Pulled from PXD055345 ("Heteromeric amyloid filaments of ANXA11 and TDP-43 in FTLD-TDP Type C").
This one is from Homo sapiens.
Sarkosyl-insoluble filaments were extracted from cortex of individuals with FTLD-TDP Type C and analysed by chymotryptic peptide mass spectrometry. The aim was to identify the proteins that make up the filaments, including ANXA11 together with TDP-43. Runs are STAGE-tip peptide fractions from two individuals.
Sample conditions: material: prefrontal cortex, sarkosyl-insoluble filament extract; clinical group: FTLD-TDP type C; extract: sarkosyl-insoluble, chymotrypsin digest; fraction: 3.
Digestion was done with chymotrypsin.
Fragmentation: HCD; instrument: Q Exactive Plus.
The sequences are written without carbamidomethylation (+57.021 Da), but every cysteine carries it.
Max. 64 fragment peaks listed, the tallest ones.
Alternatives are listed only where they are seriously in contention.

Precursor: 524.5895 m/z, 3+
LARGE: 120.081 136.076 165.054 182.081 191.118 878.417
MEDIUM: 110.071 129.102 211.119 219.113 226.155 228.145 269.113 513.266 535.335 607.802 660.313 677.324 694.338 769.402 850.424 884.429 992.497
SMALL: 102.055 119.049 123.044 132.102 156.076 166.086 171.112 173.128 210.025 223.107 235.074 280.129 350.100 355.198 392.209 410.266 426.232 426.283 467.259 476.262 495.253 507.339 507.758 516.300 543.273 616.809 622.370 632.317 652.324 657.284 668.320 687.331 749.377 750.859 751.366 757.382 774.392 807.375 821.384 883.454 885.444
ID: AFTRLCEPKEASY
How sure: high
Modifications: only the fixed ones; Elemental formula: C69H106N18O22S; Explained intensity: 58%; Bond coverage: 8 of 12; Residues the ladder does not order: T3-R4, L5-C6, P8-E10
Peak identities: y_1 +Y (182.081), y_2 +S (269.113), y_6 (694.338), y_11^2 (677.324), y_12^2 +F (750.859), b_2 +AF (219.113), b_4 +TR (476.262), b_6 +LC (749.377), b_7 +E (878.417), b_10^2 +PKE (616.809), b_11^2 +A (652.324), y_11-18^2 (668.320), b_10-18^2 (607.802), b_12-17^2 (687.331), a_2 (191.118), a_7 (850.424), internal PK (226.155), internal EPK (355.198), internal PKEA (426.232), internal PKEAS (513.266), imm(E) (102.055), imm(F) (120.081), imm(Y) (136.076), y_12^2 iso1 (751.366)